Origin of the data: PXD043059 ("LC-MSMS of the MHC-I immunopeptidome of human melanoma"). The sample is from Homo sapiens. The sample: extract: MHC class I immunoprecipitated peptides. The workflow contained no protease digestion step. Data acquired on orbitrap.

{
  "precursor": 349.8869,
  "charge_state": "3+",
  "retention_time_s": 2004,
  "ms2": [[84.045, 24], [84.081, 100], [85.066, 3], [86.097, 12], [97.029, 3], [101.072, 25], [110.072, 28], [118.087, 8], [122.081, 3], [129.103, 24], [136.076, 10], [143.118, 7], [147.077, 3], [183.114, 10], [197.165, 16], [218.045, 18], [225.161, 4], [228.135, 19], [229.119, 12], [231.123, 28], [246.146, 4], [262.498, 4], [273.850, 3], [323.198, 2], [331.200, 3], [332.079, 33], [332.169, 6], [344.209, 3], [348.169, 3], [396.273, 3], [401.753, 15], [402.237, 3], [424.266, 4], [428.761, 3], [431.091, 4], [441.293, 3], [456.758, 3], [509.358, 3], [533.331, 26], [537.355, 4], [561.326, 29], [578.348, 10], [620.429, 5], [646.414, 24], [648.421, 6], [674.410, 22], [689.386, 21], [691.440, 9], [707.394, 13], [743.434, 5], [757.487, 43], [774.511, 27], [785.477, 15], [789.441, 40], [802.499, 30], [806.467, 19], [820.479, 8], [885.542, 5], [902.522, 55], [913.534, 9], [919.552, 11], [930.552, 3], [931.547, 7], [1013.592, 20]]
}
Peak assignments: 118.087: y1 +V; 246.146: y2 +Q; 806.467: y7; 919.552: y8 +L; 802.499: b7; 401.753: b7(2+); 930.552: b8 +Q; 228.135: y2-H2O; 229.119: y2-NH3; 789.441: y7-NH3; 902.522: y8-NH3; 225.161: b2-NH3; 648.421: b6-NH3; 785.477: b7-NH3; 913.534: b8-NH3; 774.511: a7; 344.209: p-NH3(3+); 424.266: internal LPRG; 561.326: internal PRGIH; 689.386: internal PRGIHQ; 84.045: Imm-Q-NH3; 84.081: Imm-K-NH3; 86.097: Imm-L/I; 101.072: Imm-Q; 110.072: Imm-H
Ranking:
1) KLPRGIHQV	0.99
Mods: none | Theoretical neutral mass: 1046.6349 Da | Error: +3.8 ppm | Matched intensity: 57% | Cleavages seen: 4 of 8 | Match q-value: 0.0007 | Neutral mass: 1046.639 Da | Stretches of unproven order: P3-H7